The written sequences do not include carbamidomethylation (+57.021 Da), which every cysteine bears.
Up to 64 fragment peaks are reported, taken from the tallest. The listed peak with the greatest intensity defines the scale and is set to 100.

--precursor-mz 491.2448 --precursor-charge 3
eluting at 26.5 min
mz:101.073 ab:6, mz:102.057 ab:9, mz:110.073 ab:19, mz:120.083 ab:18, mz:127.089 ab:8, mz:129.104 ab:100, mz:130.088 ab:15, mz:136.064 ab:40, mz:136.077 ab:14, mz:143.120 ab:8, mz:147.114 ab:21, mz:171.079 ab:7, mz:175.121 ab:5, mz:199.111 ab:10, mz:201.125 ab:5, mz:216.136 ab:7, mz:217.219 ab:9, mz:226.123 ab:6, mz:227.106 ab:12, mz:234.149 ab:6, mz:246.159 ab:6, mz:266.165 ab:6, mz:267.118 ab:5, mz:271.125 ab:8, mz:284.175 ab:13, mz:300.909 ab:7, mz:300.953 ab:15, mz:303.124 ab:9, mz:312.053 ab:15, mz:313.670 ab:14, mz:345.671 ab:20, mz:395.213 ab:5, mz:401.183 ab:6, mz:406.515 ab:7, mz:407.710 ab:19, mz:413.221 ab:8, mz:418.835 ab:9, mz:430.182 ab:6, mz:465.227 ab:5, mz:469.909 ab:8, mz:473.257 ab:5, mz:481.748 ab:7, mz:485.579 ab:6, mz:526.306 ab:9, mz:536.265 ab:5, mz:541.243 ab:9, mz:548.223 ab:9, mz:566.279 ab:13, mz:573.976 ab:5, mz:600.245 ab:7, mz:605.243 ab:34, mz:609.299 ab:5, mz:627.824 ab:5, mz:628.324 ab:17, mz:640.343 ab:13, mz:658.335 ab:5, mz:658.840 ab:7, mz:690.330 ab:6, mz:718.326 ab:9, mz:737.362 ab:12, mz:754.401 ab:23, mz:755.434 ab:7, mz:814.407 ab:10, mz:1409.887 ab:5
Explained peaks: 129.104 y1-18; 605.243 b5; 754.401 y6; 147.114 y1; 110.073 imm. H; 130.088 y1-17; 284.175 y2; 640.343 y5; 737.362 y6-17; 541.243 b5-64; 718.326 b6; 526.306 y4; 102.057 imm. E; 548.223 b4; 303.124 b5^2; 413.221 y3; 469.909 precursor-64^3; 690.330 a6; 401.183 b3; 266.165 y2-18; 395.213 y3-18; 536.265 y9^2
Candidate sequences: {"DREM[Oxidation]GINNIEHK": "confident"}
PTMs: oxidation on M4
Elemental formula: C59H98N20O22S
Error: +16.3 ppm
Bond coverage: 9 of 11
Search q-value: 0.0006
Protein match: DNA phosphorothioation-dependent restriction protein DptF (dptF, A0A1D2LKS2)
Protein positions: 227-238
Species: Brochothrix thermosphacta

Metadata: The proteins underwent trypsin digestion. Spectra were acquired by HCD fragmentation; the instrument was Q Exactive HF-X.